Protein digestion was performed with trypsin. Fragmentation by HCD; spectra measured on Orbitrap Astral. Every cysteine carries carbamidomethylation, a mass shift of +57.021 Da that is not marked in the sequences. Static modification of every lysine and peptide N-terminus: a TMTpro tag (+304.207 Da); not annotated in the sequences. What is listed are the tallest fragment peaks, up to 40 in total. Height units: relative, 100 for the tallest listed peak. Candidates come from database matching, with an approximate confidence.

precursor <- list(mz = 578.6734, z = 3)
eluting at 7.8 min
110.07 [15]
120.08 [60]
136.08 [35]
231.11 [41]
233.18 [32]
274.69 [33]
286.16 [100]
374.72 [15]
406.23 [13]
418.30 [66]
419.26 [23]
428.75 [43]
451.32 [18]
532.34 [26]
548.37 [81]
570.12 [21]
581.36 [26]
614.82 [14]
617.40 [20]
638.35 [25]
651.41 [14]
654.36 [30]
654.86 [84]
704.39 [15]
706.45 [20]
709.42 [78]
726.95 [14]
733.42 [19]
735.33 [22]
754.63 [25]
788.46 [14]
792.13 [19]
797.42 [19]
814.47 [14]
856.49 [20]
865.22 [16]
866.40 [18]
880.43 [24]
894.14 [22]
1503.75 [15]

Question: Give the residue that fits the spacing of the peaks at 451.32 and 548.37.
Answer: Gap: 97.05 | Match: proline (P) | Residue mass: 97.05

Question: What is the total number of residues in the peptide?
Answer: 10 residues in total.

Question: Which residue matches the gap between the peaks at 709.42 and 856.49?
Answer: Here the gap is 147.07, a match for phenylalanine (F) with its residue mass of 147.07.

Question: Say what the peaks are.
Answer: 451.32 y1 | 548.37 y2 | 274.69 y2++ | 706.45 y4 | 418.30 b1 | 581.36 b2 | 709.42 b3 | 856.49 b4 | 617.40 y3-H2O | 120.08 immonium F | 136.08 immonium Y

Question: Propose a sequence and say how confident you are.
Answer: IYQFTAASPK, probability 99%

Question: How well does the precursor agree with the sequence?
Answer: The error is -1.5 ppm, given a calculated m/z of 578.6742.

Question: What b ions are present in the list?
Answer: b1, b2, b3 and b4.